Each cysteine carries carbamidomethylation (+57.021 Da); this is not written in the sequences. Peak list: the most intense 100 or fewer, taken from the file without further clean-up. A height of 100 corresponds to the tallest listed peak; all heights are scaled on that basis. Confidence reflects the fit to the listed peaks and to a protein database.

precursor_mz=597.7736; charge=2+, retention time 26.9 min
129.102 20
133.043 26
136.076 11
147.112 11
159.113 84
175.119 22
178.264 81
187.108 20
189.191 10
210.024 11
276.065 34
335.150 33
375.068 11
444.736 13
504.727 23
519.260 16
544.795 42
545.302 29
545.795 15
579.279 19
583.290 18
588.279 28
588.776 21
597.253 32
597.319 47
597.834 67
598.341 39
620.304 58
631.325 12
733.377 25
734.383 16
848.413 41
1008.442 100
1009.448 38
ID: SVCDLTQTDR (firm)
Modified residues: only the fixed ones | Formula: C46H79N15O20S | Monoisotopic mass: 1193.5347 Da | Precursor mass error: -1.7 ppm | Intensity explained: 47% | Cleavages seen: 6 of 9 | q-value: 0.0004 | From protein: U11/U12 small nuclear ribonucleoprotein 48 kDa protein (Snrnp48, Q9D361) | Species: Mus musculus | Precursor neutral mass: 1193.533 Da
Peak labels: 175.119 y1; 519.260 y4; 620.304 y5; 733.377 y6; 848.413 y7; 1008.442 y8; 504.727 y8++; 187.108 b2; 159.113 a2; 276.065 int. CD; 133.043 C(cam) immonium; 734.383 y6 M+1; 1009.448 y8 M+1

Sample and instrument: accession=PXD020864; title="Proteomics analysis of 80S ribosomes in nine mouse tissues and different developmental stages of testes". The sample derives from Mus musculus. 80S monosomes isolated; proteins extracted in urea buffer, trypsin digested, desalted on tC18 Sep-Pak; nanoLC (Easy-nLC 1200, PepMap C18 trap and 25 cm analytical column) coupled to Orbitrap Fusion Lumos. Experimental condition: material: testis; time: 4 weeks postnatal; extract: 80S ribosome (monosome) proteins. The peptides come from proteins digested with trypsin. These are HCD spectra acquired on Orbitrap Fusion Lumos.